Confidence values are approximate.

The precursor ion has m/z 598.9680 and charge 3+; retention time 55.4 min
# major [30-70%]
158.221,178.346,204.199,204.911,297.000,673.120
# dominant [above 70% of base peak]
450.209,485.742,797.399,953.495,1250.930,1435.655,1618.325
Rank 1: RFDAHSQGVTSLSFSR
Confidence: 0.60
Runners-up: something unlisted 0.40
Neutral mass: 1793.882 Da
Peak labels:
m/z 450.209: b8^2+
m/z 953.495: y9
m/z 797.399: y7

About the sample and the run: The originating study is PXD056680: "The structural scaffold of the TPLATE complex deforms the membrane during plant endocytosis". organism=Arabidopsis thaliana. Proteins were cut into peptides with trypsin.